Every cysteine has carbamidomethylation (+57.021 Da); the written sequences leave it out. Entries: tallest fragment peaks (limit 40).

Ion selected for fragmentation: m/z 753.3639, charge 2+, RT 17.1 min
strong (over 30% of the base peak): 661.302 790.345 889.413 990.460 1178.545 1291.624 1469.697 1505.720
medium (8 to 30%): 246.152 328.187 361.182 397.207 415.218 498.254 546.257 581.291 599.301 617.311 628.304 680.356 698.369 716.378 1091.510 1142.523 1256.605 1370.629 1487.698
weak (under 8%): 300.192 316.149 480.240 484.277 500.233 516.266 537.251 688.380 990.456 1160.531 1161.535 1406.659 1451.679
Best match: VDISTTVENWDAR
Estimated confidence: 99%
Close rivals: none close
Mods: none | Mass error: -1.7 ppm | Bond coverage: 10 of 12 | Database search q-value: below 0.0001 | Protein match: Alpha-mannosidase (AMS1, P22855) | Species: Saccharomyces cerevisiae | Neutral mass: 1504.713 Da
Peak labels: 246.152 is y2; 300.192 is a3; 316.149 is int DIS; 328.187 is b3; 361.182 is y3; 397.207 is b4-H2O; 415.218 is b4; 498.254 is b5-H2O; 516.266 is b5; 537.251 is y9-H2O²⁺; 546.257 is y9²⁺; 599.301 is b6-H2O; 617.311 is b6; 661.302 is y5; 698.369 is b7-H2O; 716.378 is b7; 790.345 is y6; 889.413 is y7; 990.460 is y8; 1091.510 is y9; 1160.531 is y10-H2O; 1161.535 is y10-H2O iso1; 1178.545 is y10; 1291.624 is y11; 1406.659 is y12; 1505.720 is parent

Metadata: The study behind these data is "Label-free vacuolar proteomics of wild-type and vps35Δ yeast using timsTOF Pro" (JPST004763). The sample was prepared from Saccharomyces cerevisiae. Recorded for this sample: strain: BY4741; material: isolated vacuoles; genotype: wild type; time: stationary phase. Protease for the digest: trypsin. Mass spectrometer: timsTOF Pro.